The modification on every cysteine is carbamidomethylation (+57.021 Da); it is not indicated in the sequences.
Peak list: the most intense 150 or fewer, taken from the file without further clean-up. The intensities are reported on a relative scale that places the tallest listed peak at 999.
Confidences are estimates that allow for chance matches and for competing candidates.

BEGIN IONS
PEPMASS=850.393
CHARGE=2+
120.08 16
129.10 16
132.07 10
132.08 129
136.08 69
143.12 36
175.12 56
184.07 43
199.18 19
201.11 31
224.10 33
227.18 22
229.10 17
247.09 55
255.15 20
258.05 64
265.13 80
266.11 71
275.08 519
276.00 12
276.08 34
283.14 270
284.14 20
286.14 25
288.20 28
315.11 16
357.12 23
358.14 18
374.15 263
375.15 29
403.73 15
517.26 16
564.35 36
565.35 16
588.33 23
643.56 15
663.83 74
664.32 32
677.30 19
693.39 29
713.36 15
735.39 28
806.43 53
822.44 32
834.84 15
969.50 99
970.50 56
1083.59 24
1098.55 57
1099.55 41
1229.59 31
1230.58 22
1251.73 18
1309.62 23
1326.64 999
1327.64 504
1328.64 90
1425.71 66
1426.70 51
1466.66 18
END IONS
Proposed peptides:
1. NCVPMEFEEYLLR [99%]
Modifications: only the fixed ones | Chemical formula: C75H114N18O23S2 | Explained intensity: 78% | Bond coverage: 10 of 12 | Measured neutral mass: 1698.771 Da | Order not shown by the fragments: N1-C2, Y10-L11
Peak assignments:
120.08	Imm-F
136.08	Imm-Y
175.12	y1
199.18	internal-LL-CO
201.11	internal-PM-CO
227.18	internal-LL
229.10	internal-PM
247.09	a2
258.05	b2-NH3
275.08	b2
276.08	b2 M+1
288.20	y2
357.12	b3-NH3
358.14	internal-PME
374.15	b3
375.15	b3 M+1
564.35	y4
565.35	y4 M+1
663.83	y10^2
664.32	y10^2 M+1
693.39	y5
713.36	y11^2
822.44	y6
969.50	y7
970.50	y7 M+1
1098.55	y8
1099.55	y8 M+1
1229.59	y9
1230.58	y9 M+1
1309.62	y10-NH3
1326.64	y10
1327.64	y10 M+1
1328.64	y10 M+2
1425.71	y11
1426.70	y11 M+1

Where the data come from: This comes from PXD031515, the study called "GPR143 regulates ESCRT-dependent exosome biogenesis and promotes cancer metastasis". Source organism: Homo sapiens. Mass spectrometer: Q Exactive.